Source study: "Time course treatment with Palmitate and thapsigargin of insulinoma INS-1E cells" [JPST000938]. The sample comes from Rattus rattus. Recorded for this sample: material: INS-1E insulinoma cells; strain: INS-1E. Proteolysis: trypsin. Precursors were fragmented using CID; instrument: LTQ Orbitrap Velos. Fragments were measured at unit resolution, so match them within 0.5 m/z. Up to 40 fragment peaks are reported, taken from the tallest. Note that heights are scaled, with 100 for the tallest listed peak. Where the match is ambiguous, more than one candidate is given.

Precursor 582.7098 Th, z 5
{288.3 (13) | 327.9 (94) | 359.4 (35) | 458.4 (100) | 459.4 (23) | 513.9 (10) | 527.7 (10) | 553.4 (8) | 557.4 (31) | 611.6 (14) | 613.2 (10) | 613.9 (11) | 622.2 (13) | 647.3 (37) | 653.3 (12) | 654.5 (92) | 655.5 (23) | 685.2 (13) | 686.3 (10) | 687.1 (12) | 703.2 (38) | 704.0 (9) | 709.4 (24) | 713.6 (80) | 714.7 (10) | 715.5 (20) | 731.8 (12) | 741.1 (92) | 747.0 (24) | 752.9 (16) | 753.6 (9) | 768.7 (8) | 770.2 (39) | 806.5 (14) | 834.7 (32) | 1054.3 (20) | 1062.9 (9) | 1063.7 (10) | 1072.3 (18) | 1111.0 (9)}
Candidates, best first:
1. [iTRAQ8plex]-TFSHELSDFGLESTTGEIPVVAIR	very high, 99%
Modifications: an iTRAQ 8-plex tag on the N-terminus
Theoretical neutral mass: 2908.5125 Da
Explained intensity: 59%
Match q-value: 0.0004
Precursor neutral mass: 2908.513 Da
Stretches of unproven order: T1-F2, S3-D8, S13-E17, I23-R24
Marked peaks:
  288.3 y2
  327.9 y6^2+
  359.4 y3
  458.4 y4
  459.4 y4 13C
  553.4 b2
  557.4 y5
  611.6 b8^2+
  622.2 y12^2+
  654.5 y6
  655.5 y6 13C
  685.2 b9^2+
  713.6 b10^2+
  770.2 b11^2+
  834.7 b12^2+
  1072.3 b17^2+